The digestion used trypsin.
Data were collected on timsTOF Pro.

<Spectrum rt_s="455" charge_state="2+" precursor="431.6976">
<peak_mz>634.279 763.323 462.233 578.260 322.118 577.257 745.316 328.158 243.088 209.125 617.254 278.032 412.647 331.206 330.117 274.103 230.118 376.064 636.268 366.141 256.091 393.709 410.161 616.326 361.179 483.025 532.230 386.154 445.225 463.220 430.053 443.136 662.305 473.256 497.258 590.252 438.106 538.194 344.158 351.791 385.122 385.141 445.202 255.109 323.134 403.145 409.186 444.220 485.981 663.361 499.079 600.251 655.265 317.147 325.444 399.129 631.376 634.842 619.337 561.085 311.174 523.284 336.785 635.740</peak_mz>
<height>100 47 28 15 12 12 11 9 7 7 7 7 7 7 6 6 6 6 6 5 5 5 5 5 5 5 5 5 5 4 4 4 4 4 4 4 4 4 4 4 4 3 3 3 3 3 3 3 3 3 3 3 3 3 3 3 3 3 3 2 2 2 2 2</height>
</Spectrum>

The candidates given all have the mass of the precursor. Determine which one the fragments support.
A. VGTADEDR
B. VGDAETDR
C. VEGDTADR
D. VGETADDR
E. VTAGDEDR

(C)

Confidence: 0.99
Interpreted peaks:
634.279 → y6+
763.323 → y7+
462.233 → y4+
577.257 → y5+
745.316 → y7-H2O+
617.254 → y6-NH3+
274.103 → internal GDT
256.091 → internal GDT-H2O
361.179 → y3+
344.158 → y3-NH3+
445.202 → y4-NH3+
403.145 → internal EGDT
444.220 → y4-H2O+